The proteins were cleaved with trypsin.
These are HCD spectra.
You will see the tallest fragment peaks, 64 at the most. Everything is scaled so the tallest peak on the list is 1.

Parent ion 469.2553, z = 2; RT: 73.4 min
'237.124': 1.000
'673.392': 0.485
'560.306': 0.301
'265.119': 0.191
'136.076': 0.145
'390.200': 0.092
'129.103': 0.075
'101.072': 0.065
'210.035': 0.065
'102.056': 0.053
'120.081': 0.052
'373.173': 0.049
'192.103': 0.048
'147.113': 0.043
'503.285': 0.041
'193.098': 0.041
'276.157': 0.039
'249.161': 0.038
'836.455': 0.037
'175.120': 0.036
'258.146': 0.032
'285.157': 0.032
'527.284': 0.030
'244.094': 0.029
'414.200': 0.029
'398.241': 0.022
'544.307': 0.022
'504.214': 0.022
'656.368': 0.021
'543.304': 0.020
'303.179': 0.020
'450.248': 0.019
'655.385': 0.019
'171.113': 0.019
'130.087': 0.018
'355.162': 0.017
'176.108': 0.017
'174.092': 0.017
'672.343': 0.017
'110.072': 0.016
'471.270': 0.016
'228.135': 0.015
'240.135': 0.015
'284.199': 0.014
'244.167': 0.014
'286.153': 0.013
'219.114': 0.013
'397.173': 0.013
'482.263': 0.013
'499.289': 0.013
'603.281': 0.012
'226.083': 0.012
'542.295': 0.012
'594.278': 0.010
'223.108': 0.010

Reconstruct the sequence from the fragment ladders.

The precursor, m/z 469.2553 with charge state 2+, has neutral mass 936.496 Da.

y ladder, starting at 19.018 for water plus a proton, read from the C-terminus:
y1 147.113: +128.095 = K
y2 276.157: +129.044 = E
y3 390.200: +114.043 = N
y4 503.285: +113.085 = L/I
y5 560.306: +57.021 = G
y6 673.392: +113.086 = L/I
y7 836.455: +163.063 = Y
Mass difference, last y ion to MH+: 101.05 = T

TYLGLNEK, calculated mass 936.492 Da, is the peptide that was matched. Note that the steps do not separate L from I.

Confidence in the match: 0.99
Peak annotations: 147.113 is y1, 276.157 is y2, 390.200 is y3, 503.285 is y4, 560.306 is y5, 673.392 is y6, 836.455 is y7, 265.119 is b2, 129.103 is y1-H2O, 130.087 is y1-NH3, 258.146 is y2-H2O, 373.173 is y3-NH3, 542.295 is y5-H2O, 655.385 is y6-H2O, 656.368 is y6-NH3, 237.124 is a2, 171.113 is int LG, 226.083 is int NE-H2O, 228.135 is int LN, 244.094 is int NE, 284.199 is int LGL, 285.157 is int GLN, 398.241 is int LGLN, 414.200 is int GLNE, 102.056 is imm E, 136.076 is imm Y